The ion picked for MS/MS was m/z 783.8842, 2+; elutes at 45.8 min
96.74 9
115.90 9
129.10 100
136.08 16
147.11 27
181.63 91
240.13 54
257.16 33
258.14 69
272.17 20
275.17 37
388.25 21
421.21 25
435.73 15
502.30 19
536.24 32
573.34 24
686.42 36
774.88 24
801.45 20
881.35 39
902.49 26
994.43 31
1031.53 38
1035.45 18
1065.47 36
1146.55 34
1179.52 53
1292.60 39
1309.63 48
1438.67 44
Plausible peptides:
- KEYDETDLANIQK [near certain]
Modified residues: none
Molecular formula: C67H107N17O26
Monoisotopic mass: 1565.7573 Da
Precursor error: -2.2 ppm
Share of listed intensity explained: 85%
Backbone bonds with an ion: 12 of 12
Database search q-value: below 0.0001
Stretches of unproven order: none
Peak assignments:
96.74 9 unknown
115.90 9 unknown
129.10 100 y1-H2O+
136.08 16 Imm-Y
147.11 27 y1+
181.63 91 unknown
240.13 54 b2-H2O+
257.16 33 y2-H2O+
258.14 69 b2+
272.17 20 unknown
275.17 37 y2+
388.25 21 y3+
421.21 25 b3+
435.73 15 unknown
502.30 19 y4+
536.24 32 b4+
573.34 24 y5+
686.42 36 y6+
774.88 24 precursor-H2O++
801.45 20 y7+
881.35 39 b7+
902.49 26 y8+
994.43 31 b8+
1031.53 38 y9+
1035.45 18 unknown
1065.47 36 b9+
1146.55 34 y10+
1179.52 53 b10+
1292.60 39 b11+
1309.63 48 y11+
1438.67 44 y12+

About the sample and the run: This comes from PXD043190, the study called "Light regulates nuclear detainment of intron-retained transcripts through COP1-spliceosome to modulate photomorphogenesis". The sample was obtained from Arabidopsis thaliana. The sample: genotype: DCS1 overexpression (YFP tag); treatment: immunoprecipitation bait DCS1 (YFP tag). The peptides come from proteins digested with trypsin. Setup: Orbitrap Fusion, HCD.